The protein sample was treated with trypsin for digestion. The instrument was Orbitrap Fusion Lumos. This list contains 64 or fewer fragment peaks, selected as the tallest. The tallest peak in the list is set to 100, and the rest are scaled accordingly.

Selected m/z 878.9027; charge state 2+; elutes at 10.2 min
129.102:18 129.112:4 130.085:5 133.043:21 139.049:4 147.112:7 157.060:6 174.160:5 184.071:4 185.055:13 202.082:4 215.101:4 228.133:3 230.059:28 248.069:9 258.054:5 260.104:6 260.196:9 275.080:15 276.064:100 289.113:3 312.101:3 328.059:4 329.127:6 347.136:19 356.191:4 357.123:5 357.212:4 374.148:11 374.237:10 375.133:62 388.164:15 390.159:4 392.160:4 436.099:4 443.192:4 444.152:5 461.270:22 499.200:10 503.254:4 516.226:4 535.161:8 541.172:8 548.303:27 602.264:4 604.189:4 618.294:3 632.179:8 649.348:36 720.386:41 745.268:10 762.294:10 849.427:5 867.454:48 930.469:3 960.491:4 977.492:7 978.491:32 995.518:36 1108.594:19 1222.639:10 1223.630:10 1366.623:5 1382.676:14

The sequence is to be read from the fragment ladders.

Precursor m/z 878.9027, charge 2+, neutral mass 1755.791 Da.

y ladder, starting at 19.018 for water plus a proton, read from the C-terminus:
y1 147.112: +128.094 = K
y2 260.196: +113.084 = L/I
y3 374.237: +114.041 = N
y4 461.270: +87.033 = S
y5 548.303: +87.033 = S
y6 649.348: +101.045 = T
y7 720.386: +71.038 = A
y8 867.454: +147.068 = F
y9 995.518: +128.064 = Q
y10 1108.594: +113.076 = L/I
y11 1222.639: +114.045 = N
y12 1382.676: +160.037 = C(+57.02)
End of the y ladder to MH+: 374.12 = an unread stretch

b ions, from the N-terminus, starting at a proton (1.007):
b2 276.064: +275.057 = a gap that could be C(+57.02) + D
b3 375.133: +99.069 = V
b4 535.161: +160.028 = C(+57.02)
b6 762.294: +227.133 = a gap that could be A + R, or L/I + N, or Q + V

So far the sequence reads [275.057]VC(+57.02)NLQFATSSNLK, with masses in place of the unread parts. L stands for leucine or isoleucine, which have the same mass.

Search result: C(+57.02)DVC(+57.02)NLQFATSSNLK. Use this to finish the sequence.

Gap 275.057 -> C(+57.02)D (275.058)
The whole peptide comes to 1755.792 Da, against 1755.791 measured.

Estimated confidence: almost certain, 99%
Peaks accounted for: 147.112 y1, 260.196 y2, 374.237 y3, 461.270 y4, 548.303 y5, 649.348 y6, 720.386 y7, 867.454 y8, 995.518 y9, 1108.594 y10, 1222.639 y11, 1382.676 y12, 276.064 b2, 375.133 b3, 535.161 b4, 762.294 b6, 129.102 y1-H2O, 130.085 y1-NH3, 357.212 y3-NH3, 977.492 y9-H2O, 978.491 y9-NH3, 258.054 b2-H2O, 357.123 b3-H2O, 632.179 b5-NH3, 745.268 b6-NH3, 133.043 a1, 248.069 a2, 347.136 a3, 184.071 SN-H2O internal, 202.082 SN internal, 215.101 DV internal, 228.133 NL internal, 260.104 VC(+57.02) internal, 275.080 C(+57.02)N internal, 289.113 SSN internal, 356.191 NLQ internal, 374.148 VC(+57.02)N internal, 388.164 C(+57.02)NL internal, 390.159 TSSN internal